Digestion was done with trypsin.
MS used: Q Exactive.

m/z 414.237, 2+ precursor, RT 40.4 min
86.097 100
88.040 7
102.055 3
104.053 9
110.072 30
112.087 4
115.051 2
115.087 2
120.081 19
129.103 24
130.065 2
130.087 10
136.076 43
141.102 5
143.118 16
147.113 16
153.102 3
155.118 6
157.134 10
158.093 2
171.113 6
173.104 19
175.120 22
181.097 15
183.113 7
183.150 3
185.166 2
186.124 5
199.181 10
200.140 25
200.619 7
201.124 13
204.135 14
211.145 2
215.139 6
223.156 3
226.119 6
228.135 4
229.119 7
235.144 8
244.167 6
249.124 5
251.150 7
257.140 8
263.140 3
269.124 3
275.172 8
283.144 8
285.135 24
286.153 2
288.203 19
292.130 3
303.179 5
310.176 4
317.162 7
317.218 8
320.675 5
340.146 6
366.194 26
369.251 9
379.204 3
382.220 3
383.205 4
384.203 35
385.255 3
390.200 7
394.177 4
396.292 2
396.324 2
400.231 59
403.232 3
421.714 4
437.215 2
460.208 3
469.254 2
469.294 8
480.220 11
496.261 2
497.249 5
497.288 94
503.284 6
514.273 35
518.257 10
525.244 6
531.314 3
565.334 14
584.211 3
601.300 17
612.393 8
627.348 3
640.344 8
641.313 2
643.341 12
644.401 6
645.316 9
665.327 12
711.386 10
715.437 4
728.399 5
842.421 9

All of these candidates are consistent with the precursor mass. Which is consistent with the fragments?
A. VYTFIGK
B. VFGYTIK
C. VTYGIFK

A
Matched b and y ions: 6 for A, 2 for B and 4 for C.

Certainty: probable
Ions assigned:
147.113	y(1) +K
204.135	y(2) +G
317.218	y(3) +I
565.334	y(5) +TF
728.399	y(6) +Y
263.140	b(2) +VY
129.103	y(1)-H2O
130.087	y(1)-NH3
186.124	y(2)-H2O
235.144	a(2)
86.097	immonium L/I
120.081	immonium F
136.076	immonium Y
Likely interfering peptide: NIGIMAHIDAGK (3+, m/z 413.89): b(2) 228.135, y(3) 275.172, y(4) 390.200, y(5) 503.284, y(6) 640.344, y(8) 842.421